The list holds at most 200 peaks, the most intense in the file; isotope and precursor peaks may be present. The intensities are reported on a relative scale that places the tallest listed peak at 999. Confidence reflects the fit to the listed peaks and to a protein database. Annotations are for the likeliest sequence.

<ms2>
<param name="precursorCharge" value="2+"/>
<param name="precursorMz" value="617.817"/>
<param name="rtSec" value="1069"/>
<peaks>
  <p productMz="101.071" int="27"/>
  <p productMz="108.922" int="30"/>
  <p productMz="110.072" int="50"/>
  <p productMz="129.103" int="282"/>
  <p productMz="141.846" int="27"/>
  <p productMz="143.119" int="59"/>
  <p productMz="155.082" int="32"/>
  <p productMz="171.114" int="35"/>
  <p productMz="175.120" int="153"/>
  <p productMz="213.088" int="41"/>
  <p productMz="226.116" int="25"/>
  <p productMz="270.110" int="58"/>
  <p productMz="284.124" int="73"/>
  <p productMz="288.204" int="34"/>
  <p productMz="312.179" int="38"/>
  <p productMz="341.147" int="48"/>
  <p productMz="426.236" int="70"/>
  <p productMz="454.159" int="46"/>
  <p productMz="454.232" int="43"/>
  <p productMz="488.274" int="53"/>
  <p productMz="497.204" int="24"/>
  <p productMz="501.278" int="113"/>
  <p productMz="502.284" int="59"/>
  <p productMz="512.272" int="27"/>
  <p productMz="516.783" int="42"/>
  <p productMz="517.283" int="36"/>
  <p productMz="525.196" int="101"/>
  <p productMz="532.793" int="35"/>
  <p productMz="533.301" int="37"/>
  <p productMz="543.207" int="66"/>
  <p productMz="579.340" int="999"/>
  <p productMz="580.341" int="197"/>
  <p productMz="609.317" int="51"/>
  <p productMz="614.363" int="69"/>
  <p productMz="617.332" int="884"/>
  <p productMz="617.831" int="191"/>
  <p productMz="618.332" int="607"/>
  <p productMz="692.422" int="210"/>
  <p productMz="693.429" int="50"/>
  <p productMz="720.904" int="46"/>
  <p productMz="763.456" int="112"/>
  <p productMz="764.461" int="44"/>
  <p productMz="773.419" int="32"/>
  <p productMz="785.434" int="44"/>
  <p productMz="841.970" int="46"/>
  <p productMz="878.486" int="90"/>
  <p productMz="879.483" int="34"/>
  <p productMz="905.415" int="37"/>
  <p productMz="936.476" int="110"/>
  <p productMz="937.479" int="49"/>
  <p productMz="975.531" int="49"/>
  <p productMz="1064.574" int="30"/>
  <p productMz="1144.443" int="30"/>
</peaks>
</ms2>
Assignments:
- y1 +R, 175.120
- y2 +H, 312.179
- y5 +PGL, 579.340
- y6 +L, 692.422
- y7 +A, 763.456
- y8 +D, 878.486
- y9 +P, 975.531
- y9(2+), 488.274
- y10(2+) +G, 516.783
- b6, 543.207
- b5-H2O, 454.159
- b6-H2O, 525.196
- int(GL-CO), 143.119
- int(GP), 155.082
- int(GL), 171.114
- int(PD), 213.088
- int(DGP), 270.110
- int(PDA), 284.124
- int(GPDA), 341.147
- immonium H, 110.072
- y10(2+) isotope, 517.283
- y5 isotope, 580.341
- y6 isotope, 693.429
- y7 isotope, 764.461
- y8 isotope, 879.483
Suggested sequence: SDGPDALPGLHR (0.99)
Formula: C52H83N17O18; Matched intensity: 47%; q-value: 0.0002; Protein: histidine kinase (C3Y92_18755, A0A4P6HPX3); Position in protein: 392-403; Residues whose order the peaks leave open: S1-D2, P8-L10

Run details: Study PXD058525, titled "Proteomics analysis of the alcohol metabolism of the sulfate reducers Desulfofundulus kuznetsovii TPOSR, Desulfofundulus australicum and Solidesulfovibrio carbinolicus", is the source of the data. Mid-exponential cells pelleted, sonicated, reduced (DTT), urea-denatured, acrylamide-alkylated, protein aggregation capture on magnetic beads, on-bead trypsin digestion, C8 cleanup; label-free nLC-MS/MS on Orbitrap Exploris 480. Conditions of this sample: material: cells; genotype: wild type; treatment: electron donor: ethanol; dose: 20 mM; medium: sulfate basal medium with cobalt and vitamin B12; time: mid-exponential phase. Cleavage enzyme: trypsin. Instrument: Orbitrap Exploris 480 (fragmentation by HCD).